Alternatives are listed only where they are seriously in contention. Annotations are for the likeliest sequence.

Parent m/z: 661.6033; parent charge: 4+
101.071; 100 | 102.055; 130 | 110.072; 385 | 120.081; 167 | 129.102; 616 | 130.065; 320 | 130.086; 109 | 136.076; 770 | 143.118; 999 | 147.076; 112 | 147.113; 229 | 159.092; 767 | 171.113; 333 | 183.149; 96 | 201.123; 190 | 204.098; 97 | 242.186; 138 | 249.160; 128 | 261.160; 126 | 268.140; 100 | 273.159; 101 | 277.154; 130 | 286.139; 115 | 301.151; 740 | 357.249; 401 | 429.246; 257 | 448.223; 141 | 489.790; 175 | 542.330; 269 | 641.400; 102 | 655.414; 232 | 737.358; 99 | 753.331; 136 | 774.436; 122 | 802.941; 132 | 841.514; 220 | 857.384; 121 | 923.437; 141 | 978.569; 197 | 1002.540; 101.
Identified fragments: imm(Q) at 101.071, imm(H) at 110.072, y1-H2O at 129.102, y1-NH3 at 130.086, a2 at 143.118, y1 at 147.113, imm(W) at 159.092, b2 at 171.113, int(LS) at 201.123, y2-H2O at 242.186, b3 at 286.139, y3 at 357.249, y9(2+) at 489.790, y6 at 641.400, b7 at 737.358, y15-NH3(2+) at 802.941, y8 at 841.514, b8 at 923.437, y9 at 978.569, y18-NH3(2+) at 1002.540
Proposed peptide: AVDLSHNWVQDLSSIHSLGNLPLK
Certainty: fairly high, 90%
Formula: C118H187N33O36 | Intensity explained: 56% | Organism: Drosophila melanogaster | Precursor neutral mass: 2642.384 Da | Residues whose order the peaks leave open: A1-V2, L4-N7, V9-I15, S17-L18, G19-L21, P22-L23

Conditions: Source species: Drosophila melanogaster. Digested with trypsin. The mass spectrometer used was Q Exactive, with HCD as the fragmentation method.